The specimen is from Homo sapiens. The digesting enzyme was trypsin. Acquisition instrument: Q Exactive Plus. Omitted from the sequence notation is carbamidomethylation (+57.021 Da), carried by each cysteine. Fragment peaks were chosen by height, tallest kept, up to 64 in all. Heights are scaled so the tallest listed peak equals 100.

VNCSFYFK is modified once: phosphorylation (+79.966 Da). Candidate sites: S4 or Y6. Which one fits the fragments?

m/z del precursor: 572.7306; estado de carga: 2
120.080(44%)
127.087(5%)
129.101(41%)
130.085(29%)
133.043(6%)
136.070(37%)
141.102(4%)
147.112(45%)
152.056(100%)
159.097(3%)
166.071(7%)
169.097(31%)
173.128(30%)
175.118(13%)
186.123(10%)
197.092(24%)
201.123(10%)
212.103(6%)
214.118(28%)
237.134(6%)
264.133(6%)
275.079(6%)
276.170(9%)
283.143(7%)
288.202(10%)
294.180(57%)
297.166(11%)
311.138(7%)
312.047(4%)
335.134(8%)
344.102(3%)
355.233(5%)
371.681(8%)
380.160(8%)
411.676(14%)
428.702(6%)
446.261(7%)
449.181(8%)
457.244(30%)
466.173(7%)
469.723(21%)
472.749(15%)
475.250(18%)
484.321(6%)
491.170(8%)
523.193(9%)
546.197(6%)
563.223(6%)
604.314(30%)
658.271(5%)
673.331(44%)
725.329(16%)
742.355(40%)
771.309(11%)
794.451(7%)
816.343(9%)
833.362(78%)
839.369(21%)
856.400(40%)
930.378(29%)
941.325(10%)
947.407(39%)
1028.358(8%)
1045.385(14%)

For y3 at 457.244 and y4 at 604.314, S4 gives a match and placement on Y6 gives none. Site assignment: S4 (VNCS(ph)FYFK).

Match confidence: 99%
Interpreted peaks:
120.080	imm. F
129.101	y1-18
130.085	y1-17
133.043	imm. C(cam)
147.112	y1
186.123	a2
197.092	b2-17
214.118	b2
275.079	int(NC)
276.170	y2-18
283.143	int(FY-28)
294.180	y2
311.138	int(FY)
457.244	y3
466.173	y6^2+
523.193	y7^2+
604.314	y4
673.331	y5-98
771.309	y5
833.362	y6-98
947.407	y7-98
1028.358	y7-17
1045.385	y7